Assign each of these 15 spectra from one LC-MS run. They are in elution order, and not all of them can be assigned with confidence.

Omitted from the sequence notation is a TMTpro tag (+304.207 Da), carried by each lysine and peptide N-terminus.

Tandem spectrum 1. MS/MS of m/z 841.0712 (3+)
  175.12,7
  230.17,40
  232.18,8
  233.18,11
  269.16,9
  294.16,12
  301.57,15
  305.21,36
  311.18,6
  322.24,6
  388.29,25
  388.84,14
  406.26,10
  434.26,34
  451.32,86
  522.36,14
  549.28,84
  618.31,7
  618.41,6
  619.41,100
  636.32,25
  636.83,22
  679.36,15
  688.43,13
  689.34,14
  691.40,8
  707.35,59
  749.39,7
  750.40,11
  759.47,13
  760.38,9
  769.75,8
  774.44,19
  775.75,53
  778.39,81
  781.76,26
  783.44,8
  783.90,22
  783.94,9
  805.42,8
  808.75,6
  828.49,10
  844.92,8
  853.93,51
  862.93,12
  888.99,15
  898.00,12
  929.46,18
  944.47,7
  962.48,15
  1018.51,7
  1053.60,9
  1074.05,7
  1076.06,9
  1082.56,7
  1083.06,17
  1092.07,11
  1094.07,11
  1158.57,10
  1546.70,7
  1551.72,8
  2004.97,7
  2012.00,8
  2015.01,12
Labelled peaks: 619.41 [y3], 451.32 [y1], 549.28 [b2], 305.21 [cleaved tag], 434.26 [b1], 783.90 [y12++], 689.34 [b4-H3PO4], 522.36 [y2], 759.47 [y5-H2O], 688.43 [y4-H2O], 406.26 [a1], 760.38 [b5-H3PO4], 783.94 [y13-H3PO4++ isotope], 691.40 [y11-H3PO4++], 783.44 [y13-H3PO4++], 618.31 [b3-H3PO4], 311.18 [PGR internal]
Match: EN[+0.9840]S[+79.9663]AAPSPGRPQS[+79.9663]ASPAK
Match confidence: 85%
Modifications: deamidation on N2, phosphorylation on S3 and phosphorylation on S13; Precursor error: +0.4 ppm; Explained intensity: 38%; Backbone bonds with an ion: 6 of 17

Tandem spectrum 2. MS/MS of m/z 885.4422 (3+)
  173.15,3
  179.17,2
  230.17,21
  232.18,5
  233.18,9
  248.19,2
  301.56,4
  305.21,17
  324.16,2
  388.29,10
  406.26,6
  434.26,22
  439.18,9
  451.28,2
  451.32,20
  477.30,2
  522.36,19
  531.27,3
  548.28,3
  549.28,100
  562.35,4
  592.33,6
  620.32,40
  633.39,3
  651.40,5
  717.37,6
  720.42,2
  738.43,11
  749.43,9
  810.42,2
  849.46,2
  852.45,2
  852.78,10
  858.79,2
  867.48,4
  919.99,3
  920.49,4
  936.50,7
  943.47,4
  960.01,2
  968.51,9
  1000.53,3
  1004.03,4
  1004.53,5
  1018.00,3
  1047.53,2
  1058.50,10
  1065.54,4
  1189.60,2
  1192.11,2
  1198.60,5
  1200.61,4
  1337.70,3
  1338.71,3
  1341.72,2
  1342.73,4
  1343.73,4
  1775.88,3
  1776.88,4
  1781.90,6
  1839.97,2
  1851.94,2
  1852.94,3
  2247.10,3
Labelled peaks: 549.28 [b2], 620.32 [b3], 434.26 [b1], 451.32 [y1], 522.36 [y2], 305.21 [cleaved tag], 738.43 [y4], 1058.50 [b7], 852.78 [parent-H3PO4+++ isotope], 749.43 [y8-H3PO4++], 968.51 [y12-H3PO4++], 439.18 [PPED internal], 936.50 [y6-H3PO4], 406.26 [a1], 717.37 [b4], 592.33 [a3], 1004.53 [y13-H3PO4++ isotope], 651.40 [y3], 867.48 [y5], 1065.54 [y7-H3PO4], 920.49 [y11-H3PO4++ isotope], 943.47 [b6], 1004.03 [y13-H3PO4++], 562.35 [KE internal], 919.99 [y11-H3PO4++], 531.27 [b2-H2O], 1000.53 [PPEDKE internal], 633.39 [y3-H2O], 324.16 [PPE internal], 849.46 [y5-H2O], 852.45 [parent-H3PO4+++], 720.42 [y4-H2O], 810.42 [b9++]
Match: EDAPPEDKES[+79.9663]ESEAK selected as M+1
Match confidence: 99%
Modifications: phosphorylation on S10; Explained intensity: 74%; Backbone bonds with an ion: 12 of 14

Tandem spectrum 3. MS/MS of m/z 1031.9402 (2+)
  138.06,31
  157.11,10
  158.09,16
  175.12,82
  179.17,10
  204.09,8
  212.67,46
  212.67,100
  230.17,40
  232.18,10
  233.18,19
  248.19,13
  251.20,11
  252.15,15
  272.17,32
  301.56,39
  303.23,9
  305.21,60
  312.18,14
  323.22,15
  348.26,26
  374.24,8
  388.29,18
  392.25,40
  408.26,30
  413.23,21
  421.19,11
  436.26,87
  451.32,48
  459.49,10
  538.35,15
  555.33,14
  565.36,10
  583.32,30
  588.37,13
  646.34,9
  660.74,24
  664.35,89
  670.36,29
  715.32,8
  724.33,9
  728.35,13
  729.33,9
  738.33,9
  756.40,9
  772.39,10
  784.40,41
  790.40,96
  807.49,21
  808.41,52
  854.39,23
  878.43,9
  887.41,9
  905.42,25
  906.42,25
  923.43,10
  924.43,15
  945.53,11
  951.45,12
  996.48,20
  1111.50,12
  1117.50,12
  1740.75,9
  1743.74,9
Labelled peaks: 664.35 [y6-CH4SO], 436.26 [b1], 175.12 [y1], 305.21 [cleaved tag], 784.40 [b4], 408.26 [a1], 583.32 [b2], 670.36 [b3], 854.39 [y8-H3PO4], 413.23 [y3], 996.48 [b6], 158.09 [y1-NH3], 555.33 [a2], 312.18 [y2], 728.35 [y6], 1111.50 [b7], 157.11 [y1-H2O], 756.40 [a4]
Match: MFSNPDN[+0.9840]GS[+79.9663]PAM[+15.9949]THR
Match confidence: 90%
Modifications: deamidation on N7, phosphorylation on S9 and oxidation on M12; Precursor error: +2.3 ppm; Explained intensity: 38%; Backbone bonds with an ion: 10 of 14

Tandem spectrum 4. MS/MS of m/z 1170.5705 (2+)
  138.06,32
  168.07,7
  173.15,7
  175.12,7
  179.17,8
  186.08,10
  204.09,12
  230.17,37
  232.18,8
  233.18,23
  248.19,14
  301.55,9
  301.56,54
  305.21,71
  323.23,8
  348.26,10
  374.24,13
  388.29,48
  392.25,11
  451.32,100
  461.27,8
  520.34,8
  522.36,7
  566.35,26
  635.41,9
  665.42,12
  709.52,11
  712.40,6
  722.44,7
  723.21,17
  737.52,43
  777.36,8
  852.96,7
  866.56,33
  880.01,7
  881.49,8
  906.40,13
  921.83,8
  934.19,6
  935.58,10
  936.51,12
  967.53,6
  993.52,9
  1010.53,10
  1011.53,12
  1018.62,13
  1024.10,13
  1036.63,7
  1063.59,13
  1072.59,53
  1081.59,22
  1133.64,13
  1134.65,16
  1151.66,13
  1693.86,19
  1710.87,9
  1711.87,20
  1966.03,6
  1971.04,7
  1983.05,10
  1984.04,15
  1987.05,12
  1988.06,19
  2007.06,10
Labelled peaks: 451.32 [y1], 305.21 [cleaved tag], 737.52 [b1], 866.56 [b2], 566.35 [y2], 665.42 [y3], 1011.53 [y6 isotope], 709.52 [a1], 1010.53 [y6], 935.58 [b3-H3PO4], 881.49 [y5]
Match: KES[+79.9663]T[+79.9663]DESEVDK selected as M+1
Match confidence: 75%
Runners-up: KES[+79.9663]TDES[+79.9663]EVDK selected as M+1 (15%); KEST[+79.9663]DES[+79.9663]EVDK selected as M+1 (10%)

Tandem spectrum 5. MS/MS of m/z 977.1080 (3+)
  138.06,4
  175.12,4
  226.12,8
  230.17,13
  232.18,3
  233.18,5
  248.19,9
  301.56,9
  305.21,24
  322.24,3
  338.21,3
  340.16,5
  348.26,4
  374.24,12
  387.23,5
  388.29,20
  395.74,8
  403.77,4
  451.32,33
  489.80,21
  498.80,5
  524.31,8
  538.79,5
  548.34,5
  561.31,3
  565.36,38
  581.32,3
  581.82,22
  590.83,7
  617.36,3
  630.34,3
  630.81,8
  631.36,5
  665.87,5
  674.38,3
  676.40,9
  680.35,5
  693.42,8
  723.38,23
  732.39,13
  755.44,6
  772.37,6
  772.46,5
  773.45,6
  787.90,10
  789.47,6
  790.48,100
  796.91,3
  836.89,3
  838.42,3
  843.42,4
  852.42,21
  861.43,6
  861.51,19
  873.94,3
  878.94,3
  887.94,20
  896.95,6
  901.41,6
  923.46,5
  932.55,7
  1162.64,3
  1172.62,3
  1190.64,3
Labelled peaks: 790.48 [y4], 565.36 [y2], 451.32 [y1], 305.21 [cleaved tag], 489.80 [b4-H3PO4++], 861.51 [y5], 676.40 [y3-NH3], 226.12 [PQ internal], 395.74 [y4++], 693.42 [y3], 630.81 [b6-H3PO4++], 932.55 [y6], 773.45 [y4-NH3], 387.23 [y4-NH3++], 340.16 [PQN internal], 772.46 [y4-H2O], 680.35 [b7-H3PO4++], 538.79 [b4++], 548.34 [y2-NH3], 403.77 [b2-H3PO4++], 1190.64 [y8], 1172.62 [y8-H2O]
Match: S[+79.9663]KGDS[+79.9663]DVS[+79.9663]DEEAAPQNK
Match confidence: 99%
Modifications: phosphorylation on S1, phosphorylation on S5 and phosphorylation on S8; Precursor error: +0.3 ppm; Explained intensity: 52%; Backbone bonds with an ion: 8 of 16

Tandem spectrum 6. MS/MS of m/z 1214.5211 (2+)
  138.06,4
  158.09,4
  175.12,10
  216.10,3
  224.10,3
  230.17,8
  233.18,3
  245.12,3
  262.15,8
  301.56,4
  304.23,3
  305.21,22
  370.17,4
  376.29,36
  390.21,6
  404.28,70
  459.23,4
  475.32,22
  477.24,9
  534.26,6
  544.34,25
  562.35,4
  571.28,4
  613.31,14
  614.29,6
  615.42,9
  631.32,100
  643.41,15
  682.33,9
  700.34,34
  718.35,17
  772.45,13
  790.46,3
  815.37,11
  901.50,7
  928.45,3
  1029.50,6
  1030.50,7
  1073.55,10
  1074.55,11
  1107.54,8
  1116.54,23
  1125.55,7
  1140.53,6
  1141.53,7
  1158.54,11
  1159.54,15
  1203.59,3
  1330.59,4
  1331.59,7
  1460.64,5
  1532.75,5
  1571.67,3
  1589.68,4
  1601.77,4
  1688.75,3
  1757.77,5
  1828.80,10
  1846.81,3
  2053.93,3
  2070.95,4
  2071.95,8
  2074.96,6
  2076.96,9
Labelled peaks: 631.32 [y6], 404.28 [b1], 376.29 [a1], 700.34 [y7-H3PO4], 544.34 [b3-H3PO4], 305.21 [cleaved tag], 475.32 [b2], 1159.54 [y11-H3PO4 isotope], 643.41 [b4-H3PO4], 613.31 [y6-H2O], 772.45 [b5-H3PO4], 815.37 [y8-H3PO4], 1158.54 [y11-H3PO4], 1074.55 [b8-H3PO4 isotope], 1073.55 [b8-H3PO4], 175.12 [y1], 477.24 [y4], 262.15 [y2], 901.50 [b6-H3PO4], 1030.50 [y10-H3PO4 isotope], 1331.59 [y13-H3PO4 isotope], 614.29 [y6-NH3], 1029.50 [y10-H3PO4], 390.21 [y3], 534.26 [y5], 158.09 [y1-NH3], 370.17 [PGSQ internal], 1330.59 [y13-H3PO4], 459.23 [y4-H2O], 928.45 [y9-H3PO4], 216.10 [SQ internal], 245.12 [y2-NH3]
Match: VAS[+79.9663]VEEGDETLDS[+79.9663]PGSQSR selected as M+1
Match confidence: 85%
Runners-up: VAS[+79.9663]VEEGDET[+79.9663]LDSPGSQSR selected as M+1 (10%)
Modifications: phosphorylation on S3 and phosphorylation on S13; Explained intensity: 72%; Backbone bonds with an ion: 8 of 18

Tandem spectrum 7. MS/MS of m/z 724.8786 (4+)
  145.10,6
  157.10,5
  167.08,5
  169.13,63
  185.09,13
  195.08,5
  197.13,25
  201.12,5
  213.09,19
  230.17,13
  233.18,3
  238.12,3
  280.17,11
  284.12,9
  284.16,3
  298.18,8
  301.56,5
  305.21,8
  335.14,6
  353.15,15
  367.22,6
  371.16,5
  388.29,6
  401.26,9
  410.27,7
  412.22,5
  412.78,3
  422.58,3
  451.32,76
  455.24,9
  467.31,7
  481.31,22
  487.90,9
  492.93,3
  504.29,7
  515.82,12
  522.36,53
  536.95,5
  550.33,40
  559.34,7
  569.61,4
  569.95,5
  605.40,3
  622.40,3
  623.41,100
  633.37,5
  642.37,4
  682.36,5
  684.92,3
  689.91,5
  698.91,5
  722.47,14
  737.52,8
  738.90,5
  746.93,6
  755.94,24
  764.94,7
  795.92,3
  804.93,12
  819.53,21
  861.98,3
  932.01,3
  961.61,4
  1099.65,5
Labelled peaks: 623.41 [y3], 451.32 [y1], 169.13 [PV-CO internal], 522.36 [y2], 197.13 [PV internal], 481.31 [b3++], 819.53 [y5], 213.09 [PD internal], 722.47 [y4], 185.09 [SP internal], 515.82 [b4-H3PO4++], 804.93 [b9-H2O++], 280.17 [PSL-H2O internal], 284.12 [PDA internal], 401.26 [y5-H2O++], 737.52 [b1], 305.21 [cleaved tag], 298.18 [PSL internal], 559.34 [b5-H3PO4++], 410.27 [y5++], 764.94 [b9-H3PO4++], 157.10 [SP-CO internal], 201.12 [SL internal], 167.08 [SP-H2O internal], 412.22 [PSLN internal], 961.61 [b3], 605.40 [y3-H2O], 412.78 [b2++]
Match: KSHS[+79.9663]SPSLNPDAS[+79.9663]PVTAK selected as M+1
Match confidence: 50%
Runners-up: KSHS[+79.9663]SPS[+79.9663]LNPDASPVTAK selected as M+1 (20%); KSHSS[+79.9663]PSLNPDAS[+79.9663]PVTAK selected as M+1 (15%); KSHSS[+79.9663]PS[+79.9663]LNPDASPVTAK selected as M+1 (5%)

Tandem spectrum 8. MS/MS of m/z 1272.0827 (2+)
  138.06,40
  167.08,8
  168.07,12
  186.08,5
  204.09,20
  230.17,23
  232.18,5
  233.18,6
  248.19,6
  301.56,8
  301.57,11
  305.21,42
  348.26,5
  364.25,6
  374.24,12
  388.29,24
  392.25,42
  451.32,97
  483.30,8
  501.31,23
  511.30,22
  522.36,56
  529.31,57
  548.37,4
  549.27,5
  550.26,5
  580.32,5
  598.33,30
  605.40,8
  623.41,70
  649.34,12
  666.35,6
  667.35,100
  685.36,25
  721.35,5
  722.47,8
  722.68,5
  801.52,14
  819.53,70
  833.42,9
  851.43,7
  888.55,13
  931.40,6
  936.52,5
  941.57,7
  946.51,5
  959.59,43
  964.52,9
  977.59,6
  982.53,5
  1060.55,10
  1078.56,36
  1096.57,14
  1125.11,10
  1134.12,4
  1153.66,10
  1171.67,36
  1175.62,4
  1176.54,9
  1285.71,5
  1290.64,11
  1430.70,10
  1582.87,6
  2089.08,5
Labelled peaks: 451.32 [y1], 819.53 [y5], 623.41 [y3], 529.31 [b2], 522.36 [y2], 959.59 [y7-H3PO4], 305.21 [cleaved tag], 392.25 [b1], 1171.67 [y9-H3PO4], 598.33 [b3-H2O], 685.36 [b4-H3PO4], 501.31 [a2], 511.30 [b2-H2O], 801.52 [y5-H2O], 888.55 [y6-H3PO4], 1176.54 [b8-H3PO4], 605.40 [y3-H2O], 722.47 [y4], 364.25 [a1], 1285.71 [y10-H3PO4]
Match: SHSS[+79.9663]PS[+79.9663]LNPDAS[+79.9663]PVTAK
Match confidence: 50%
Runners-up: SHS[+79.9663]SPS[+79.9663]LNPDAS[+79.9663]PVTAK (30%); SHS[+79.9663]S[+79.9663]PSLNPDAS[+79.9663]PVTAK (15%)

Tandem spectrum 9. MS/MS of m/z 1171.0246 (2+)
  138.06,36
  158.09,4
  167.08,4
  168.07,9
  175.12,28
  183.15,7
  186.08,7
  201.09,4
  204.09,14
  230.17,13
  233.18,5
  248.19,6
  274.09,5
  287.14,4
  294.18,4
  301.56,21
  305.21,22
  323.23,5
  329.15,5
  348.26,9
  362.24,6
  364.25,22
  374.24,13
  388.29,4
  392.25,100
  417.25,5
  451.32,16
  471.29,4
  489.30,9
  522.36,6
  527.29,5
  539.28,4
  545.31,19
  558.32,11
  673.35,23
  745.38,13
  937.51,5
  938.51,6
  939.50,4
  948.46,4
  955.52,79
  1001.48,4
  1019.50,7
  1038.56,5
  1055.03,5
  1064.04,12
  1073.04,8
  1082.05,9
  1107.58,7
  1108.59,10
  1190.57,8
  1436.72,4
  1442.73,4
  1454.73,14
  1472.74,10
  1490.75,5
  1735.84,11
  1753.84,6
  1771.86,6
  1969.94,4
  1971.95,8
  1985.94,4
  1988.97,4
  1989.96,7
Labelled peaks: 392.25 [b1], 955.52 [y8], 175.12 [y1], 673.35 [b4-H3PO4], 305.21 [cleaved tag], 364.25 [a1], 545.31 [y4], 745.38 [y6], 558.32 [b3-H3PO4], 489.30 [b2], 1019.50 [b8-H3PO4], 938.51 [y8-H2O isotope], 417.25 [y3], 937.51 [y8-H2O], 329.15 [AEQ internal], 1038.56 [y9-H3PO4], 527.29 [y4-H2O], 287.14 [y2-NH3], 158.09 [y1-NH3], 539.28 [PIAEQ internal], 471.29 [b2-H2O], 948.46 [b7-H3PO4], 201.09 [AE internal]
Match: SPS[+79.9663]DSSTAST[+79.9663]PIAEQIER selected as M+1
Match confidence: 80%
Runners-up: SPSDS[+79.9663]STAST[+79.9663]PIAEQIER selected as M+1 (5%)

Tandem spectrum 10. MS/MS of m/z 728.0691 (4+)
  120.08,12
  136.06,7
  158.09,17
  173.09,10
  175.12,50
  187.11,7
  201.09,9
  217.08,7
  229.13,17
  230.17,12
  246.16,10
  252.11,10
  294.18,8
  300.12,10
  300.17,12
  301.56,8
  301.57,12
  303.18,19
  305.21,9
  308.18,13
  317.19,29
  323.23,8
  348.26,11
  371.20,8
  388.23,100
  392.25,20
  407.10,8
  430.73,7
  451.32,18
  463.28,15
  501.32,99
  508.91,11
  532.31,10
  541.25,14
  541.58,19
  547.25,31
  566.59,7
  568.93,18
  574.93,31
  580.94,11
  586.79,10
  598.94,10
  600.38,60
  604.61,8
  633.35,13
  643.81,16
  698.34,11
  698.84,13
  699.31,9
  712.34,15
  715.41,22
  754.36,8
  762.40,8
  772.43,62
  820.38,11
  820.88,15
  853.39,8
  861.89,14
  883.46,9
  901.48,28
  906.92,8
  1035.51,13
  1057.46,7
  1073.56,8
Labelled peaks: 388.23 [y4], 501.32 [y5], 772.43 [y8], 600.38 [y6], 175.12 [y1], 317.19 [y3], 901.48 [y9], 715.41 [y7], 392.25 [b1], 158.09 [y1-NH3], 229.13 [y2-NH3], 463.28 [b2], 633.35 [b4-H3PO4], 300.17 [y3-NH3], 120.08 [Imm-F], 532.31 [b3-H3PO4], 173.09 [TA internal], 252.11 [HN internal], 246.16 [y2], 305.21 [cleaved tag], 201.09 [AE internal], 883.46 [y9-H2O], 762.40 [b5-H3PO4], 371.20 [y4-NH3], 1073.56 [y11], 217.08 [TD internal]
Match: SAS[+79.9663]TES[+79.9663]GFHNHTDTAEGDVLAAAR selected as M+1
Match confidence: 55%
Runners-up: SAS[+79.9663]TESGFHNHT[+79.9663]DTAEGDVLAAAR selected as M+1 (20%); SAST[+79.9663]ES[+79.9663]GFHNHTDTAEGDVLAAAR selected as M+1 (15%); SAST[+79.9663]ESGFHNHT[+79.9663]DTAEGDVLAAAR selected as M+1 (5%)

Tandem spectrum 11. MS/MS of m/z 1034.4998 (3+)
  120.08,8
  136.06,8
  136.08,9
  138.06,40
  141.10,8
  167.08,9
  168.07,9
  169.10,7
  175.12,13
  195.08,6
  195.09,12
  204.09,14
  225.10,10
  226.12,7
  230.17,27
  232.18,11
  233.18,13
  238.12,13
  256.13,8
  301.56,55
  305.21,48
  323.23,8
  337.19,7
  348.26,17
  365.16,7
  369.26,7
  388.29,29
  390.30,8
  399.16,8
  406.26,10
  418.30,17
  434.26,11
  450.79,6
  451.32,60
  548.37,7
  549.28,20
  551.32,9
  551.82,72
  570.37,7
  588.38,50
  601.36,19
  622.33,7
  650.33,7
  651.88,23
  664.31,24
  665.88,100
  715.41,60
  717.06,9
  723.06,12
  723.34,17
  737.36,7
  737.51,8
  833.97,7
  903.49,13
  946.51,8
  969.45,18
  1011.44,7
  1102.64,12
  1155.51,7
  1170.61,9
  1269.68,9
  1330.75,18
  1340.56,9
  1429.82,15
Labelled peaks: nothing assigned
Match: unknown

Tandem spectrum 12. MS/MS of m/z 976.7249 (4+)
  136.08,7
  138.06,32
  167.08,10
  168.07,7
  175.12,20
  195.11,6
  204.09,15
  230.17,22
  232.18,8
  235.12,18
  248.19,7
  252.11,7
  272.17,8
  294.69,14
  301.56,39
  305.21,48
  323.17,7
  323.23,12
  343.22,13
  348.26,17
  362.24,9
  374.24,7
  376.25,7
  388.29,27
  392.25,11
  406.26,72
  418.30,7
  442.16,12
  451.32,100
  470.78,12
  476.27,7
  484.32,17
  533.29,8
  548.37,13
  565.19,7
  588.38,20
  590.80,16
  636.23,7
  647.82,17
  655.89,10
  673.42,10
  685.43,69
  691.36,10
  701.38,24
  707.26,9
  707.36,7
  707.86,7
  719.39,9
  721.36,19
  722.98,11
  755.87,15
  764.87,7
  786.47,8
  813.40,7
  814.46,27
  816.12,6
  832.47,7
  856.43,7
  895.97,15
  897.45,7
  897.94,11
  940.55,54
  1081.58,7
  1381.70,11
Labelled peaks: 451.32 [y1], 406.26 [b1], 685.43 [y3], 940.55 [y6], 305.21 [cleaved tag], 814.46 [b5-H3PO4], 701.38 [b4-H3PO4], 588.38 [y2], 721.36 [b10-H3PO4++], 235.12 [HP internal], 647.82 [b9-H3PO4++], 590.80 [b8-H3PO4++], 294.69 [y2++], 343.22 [y3++], 442.16 [PNDD internal], 470.78 [y6++], 1381.70 [y10], 691.36 [y10++], 533.29 [b7-H3PO4++], 764.87 [b11-H3PO4++], 476.27 [b6-H3PO4++], 252.11 [HN internal]
Match: TPS[+79.9663]ELHNDNFSLSTIAEGSHPNDDPSAPHK selected as M+1
Match confidence: 85%
Modifications: phosphorylation on S3; Explained intensity: 55%; Backbone bonds with an ion: 6 of 29

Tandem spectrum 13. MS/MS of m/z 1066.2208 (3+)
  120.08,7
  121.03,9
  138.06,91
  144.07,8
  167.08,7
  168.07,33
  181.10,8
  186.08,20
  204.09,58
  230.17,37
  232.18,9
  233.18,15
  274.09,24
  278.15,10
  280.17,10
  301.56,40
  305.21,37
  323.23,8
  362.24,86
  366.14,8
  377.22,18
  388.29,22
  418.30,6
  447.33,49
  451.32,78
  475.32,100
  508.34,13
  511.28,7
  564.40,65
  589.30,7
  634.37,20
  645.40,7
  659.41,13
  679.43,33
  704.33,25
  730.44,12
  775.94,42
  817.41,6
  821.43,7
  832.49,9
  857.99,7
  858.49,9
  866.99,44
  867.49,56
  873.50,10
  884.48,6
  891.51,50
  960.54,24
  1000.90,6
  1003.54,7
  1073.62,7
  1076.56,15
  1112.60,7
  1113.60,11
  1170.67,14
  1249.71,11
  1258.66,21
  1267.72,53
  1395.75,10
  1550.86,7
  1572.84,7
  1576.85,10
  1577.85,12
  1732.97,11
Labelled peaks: 475.32 [b2], 362.24 [b1], 451.32 [y1], 564.40 [y2], 867.49 [b12-H3PO4++ isotope], 1267.72 [y9-H3PO4], 891.51 [y5], 447.33 [a2], 866.99 [b12-H3PO4++], 775.94 [b10++], 305.21 [cleaved tag], 679.43 [y3], 960.54 [y6-H3PO4], 634.37 [y9-H3PO4++], 1170.67 [y8-H3PO4], 659.41 [b4], 730.44 [b5], 1732.97 [b12-H3PO4], 873.50 [y5-H2O], 832.49 [PSAGSK internal], 1550.86 [b10], 1073.62 [y7-H3PO4]
Match: GLPSAGSKEDVT[+79.9663]PPLS[+79.9663]PDDLK selected as M+1
Match confidence: 99%
Modifications: phosphorylation on T12 and phosphorylation on S16; Explained intensity: 55%; Backbone bonds with an ion: 9 of 20

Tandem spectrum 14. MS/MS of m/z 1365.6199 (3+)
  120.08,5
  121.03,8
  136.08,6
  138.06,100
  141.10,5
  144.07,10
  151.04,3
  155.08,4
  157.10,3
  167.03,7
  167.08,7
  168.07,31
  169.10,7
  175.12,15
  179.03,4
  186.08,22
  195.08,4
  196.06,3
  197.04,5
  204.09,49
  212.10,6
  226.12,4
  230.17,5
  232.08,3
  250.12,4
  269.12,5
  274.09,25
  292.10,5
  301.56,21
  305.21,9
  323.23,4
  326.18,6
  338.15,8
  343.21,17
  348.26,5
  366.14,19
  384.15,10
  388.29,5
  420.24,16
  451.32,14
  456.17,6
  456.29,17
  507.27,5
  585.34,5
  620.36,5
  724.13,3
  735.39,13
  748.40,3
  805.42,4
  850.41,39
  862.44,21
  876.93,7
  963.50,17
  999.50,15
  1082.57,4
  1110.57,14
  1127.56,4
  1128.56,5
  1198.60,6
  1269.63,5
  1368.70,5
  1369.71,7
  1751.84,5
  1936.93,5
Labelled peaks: 850.41 [b5], 862.44 [y8], 343.21 [y3], 963.50 [b6], 456.29 [y4], 420.24 [b1], 175.12 [y1], 999.50 [y9], 1110.57 [b7], 735.39 [b4], 384.15 [PGGGD internal], 305.21 [cleaved tag], 1369.71 [y13 isotope], 1198.60 [y11], 326.18 [y3-NH3], 456.17 [PNED internal], 212.10 [PGG internal], 136.08 [Imm-Y], 120.08 [Imm-F], 1269.63 [y12], 1368.70 [y13], 507.27 [b2], 1751.84 [y18], 1128.56 [y10 isotope], 620.36 [b3], 269.12 [PGGG internal], 585.34 [y5], 1082.57 [a7], 1127.56 [y10], 805.42 [y7], 748.40 [y6]
Match: DSLDDLFPNEDEQSPAPS[+79.9663]PGGGDVAAQHGGYEIPAR selected as M+2
Match confidence: 55%
Runners-up: DSLDDLFPNEDEQS[+79.9663]PAPSPGGGDVAAQHGGYEIPAR selected as M+2 (35%); DSLDDLFPN[+0.9840]EDEQS[+79.9663]PAPSPGGGDVAAQHGGYEIPAR selected as M+1 (5%)

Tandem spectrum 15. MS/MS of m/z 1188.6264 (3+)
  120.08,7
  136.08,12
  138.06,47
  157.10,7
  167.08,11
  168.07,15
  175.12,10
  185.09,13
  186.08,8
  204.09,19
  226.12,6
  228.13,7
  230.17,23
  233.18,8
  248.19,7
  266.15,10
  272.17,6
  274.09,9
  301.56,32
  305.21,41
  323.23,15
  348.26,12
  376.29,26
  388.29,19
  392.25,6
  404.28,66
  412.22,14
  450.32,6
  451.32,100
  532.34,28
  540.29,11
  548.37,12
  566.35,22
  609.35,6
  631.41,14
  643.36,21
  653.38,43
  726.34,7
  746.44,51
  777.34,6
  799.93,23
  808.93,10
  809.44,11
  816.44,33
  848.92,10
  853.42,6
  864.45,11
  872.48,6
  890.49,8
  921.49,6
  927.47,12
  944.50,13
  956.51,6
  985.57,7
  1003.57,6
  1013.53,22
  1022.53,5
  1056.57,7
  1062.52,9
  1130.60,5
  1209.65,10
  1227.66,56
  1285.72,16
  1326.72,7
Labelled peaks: 451.32 [y1], 404.28 [b1], 1227.66 [y8], 746.44 [b4], 653.38 [y3], 305.21 [cleaved tag], 816.44 [y4], 532.34 [b2], 376.29 [a1], 799.93 [b13-H3PO4++], 1013.53 [b17-H3PO4++], 566.35 [y2], 643.36 [b10-H3PO4++], 1285.72 [b10-H3PO4], 631.41 [b3], 412.22 [PSVQ internal], 944.50 [y5], 185.09 [PS internal], 136.08 [Imm-Y], 927.47 [y5-NH3], 864.45 [b14-H3PO4++], 167.08 [PS-H2O internal], 1209.65 [y8-H2O], 848.92 [b13++], 1062.52 [b17++], 890.49 [b6], 228.13 [QV internal], 1326.72 [y9], 157.10 [PS-CO internal], 985.57 [b7-H2O], 956.51 [b16-H3PO4++], 1003.57 [b7], 872.48 [b6-H2O], 1130.60 [y7]
Match: VQVDGSIGRS[+79.9663]PTDEIANLVPSVQYSDK selected as M+1
Match confidence: 90%
Modifications: phosphorylation on S10; Explained intensity: 67%; Backbone bonds with an ion: 16 of 26

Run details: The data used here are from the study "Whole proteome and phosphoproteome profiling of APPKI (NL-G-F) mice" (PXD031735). Biological source: Mus musculus. Brain proteome and phosphoproteome of APP knock-in (NL-G-F) mice were profiled with TMT labelling and compared with wild type controls to understand molecular changes in amyloid pathology. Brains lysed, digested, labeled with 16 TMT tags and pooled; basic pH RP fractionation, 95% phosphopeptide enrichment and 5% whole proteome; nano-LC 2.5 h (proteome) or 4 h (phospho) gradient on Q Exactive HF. Sample conditions: material: brain. Enzyme: trypsin. Acquisition: HCD on Q Exactive HF.